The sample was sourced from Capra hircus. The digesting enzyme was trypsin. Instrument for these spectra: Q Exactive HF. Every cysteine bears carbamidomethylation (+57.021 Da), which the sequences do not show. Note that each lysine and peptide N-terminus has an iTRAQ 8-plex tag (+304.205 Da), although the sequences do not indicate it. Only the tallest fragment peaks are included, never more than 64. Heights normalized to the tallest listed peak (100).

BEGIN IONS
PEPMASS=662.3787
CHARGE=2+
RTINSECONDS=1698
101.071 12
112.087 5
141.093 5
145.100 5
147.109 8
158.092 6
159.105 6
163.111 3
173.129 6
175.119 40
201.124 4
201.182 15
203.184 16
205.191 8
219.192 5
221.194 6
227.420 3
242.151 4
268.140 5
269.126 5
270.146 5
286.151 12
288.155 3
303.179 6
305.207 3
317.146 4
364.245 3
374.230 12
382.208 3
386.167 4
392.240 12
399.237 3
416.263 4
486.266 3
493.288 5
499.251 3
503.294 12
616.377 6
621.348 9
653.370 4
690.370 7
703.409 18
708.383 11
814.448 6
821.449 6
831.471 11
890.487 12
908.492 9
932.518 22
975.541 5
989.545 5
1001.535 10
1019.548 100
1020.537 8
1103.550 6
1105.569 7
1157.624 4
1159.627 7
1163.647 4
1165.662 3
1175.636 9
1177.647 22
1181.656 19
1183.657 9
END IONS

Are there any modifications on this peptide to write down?
No, nothing to report.

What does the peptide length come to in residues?
9 residues long.

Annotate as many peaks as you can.
175.119: y_1 +R
303.179: y_2 +Q
416.263: y_3 +L
503.294: y_4 +S
616.377: y_5 +L
703.409: y_6 +S
831.471: y_7 +Q
932.518: y_8 +T
392.240: b_1 +S
493.288: b_2 +T
621.348: b_3 +Q
708.383: b_4 +S
908.492: b_6 +LS
158.092: y_1-NH3
286.151: y_2-NH3
399.237: y_3-NH3
486.266: y_4-NH3
814.448: y_7-NH3
690.370: b_4-H2O
890.487: b_6-H2O
364.245: a_1
653.370: precursor-H2O++
270.146: internal-SLS-H2O
288.155: internal-SLS
317.146: internal-TQS
101.071: immonium Q
112.087: immonium R-NH3

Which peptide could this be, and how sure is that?
STQSLSLQR [very strong]

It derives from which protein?
Uncharacterized protein (A0A452EUB5), residues 357 to 365 (other genes whose proteins hold it: 1).